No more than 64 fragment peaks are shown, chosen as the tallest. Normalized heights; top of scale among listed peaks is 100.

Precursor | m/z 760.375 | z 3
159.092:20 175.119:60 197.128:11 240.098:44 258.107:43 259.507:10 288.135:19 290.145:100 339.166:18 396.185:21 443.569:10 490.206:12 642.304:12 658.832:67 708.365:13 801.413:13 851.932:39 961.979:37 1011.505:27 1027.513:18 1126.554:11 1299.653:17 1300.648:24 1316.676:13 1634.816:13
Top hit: EQVGYTWVPVEYGPIRN[+0.9840]DR
Estimated probability: 90%
Other contenders: -
Modifications: deamidation on N17
Protein: Metallo-beta-lactamase putative exported protein (Rmet_5335, Q1LCD2)
Location: 333-351
Protein's organism: Cupriavidus metallidurans
Precursor neutral mass: 2278.103 Da
Order taken from the database: E1-Q2, G4-Y5, P9-N17
Peak labels:
  175.119 y1
  290.145 y2
  1316.676 y11
  658.832 y11^2
  708.365 y12^2
  801.413 y13^2
  851.932 y14^2
  961.979 y16^2
  1011.505 y17^2
  258.107 b2
  1299.653 y11-NH3
  240.098 b2-H2O
  339.166 b3-H2O
  396.185 b4-H2O
  197.128 int. VP
  288.135 int. TW
  159.092 immonium W
  1300.648 y11-NH3 isotope

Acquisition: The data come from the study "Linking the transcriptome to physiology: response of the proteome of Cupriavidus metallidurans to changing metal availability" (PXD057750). The specimen is from Cupriavidus metallidurans CH34. The sample: medium: Tris-buffered mineral salt medium with sodium gluconate. For digestion, trypsin was used. Instrument = Orbitrap Exploris 480; fragmentation = HCD.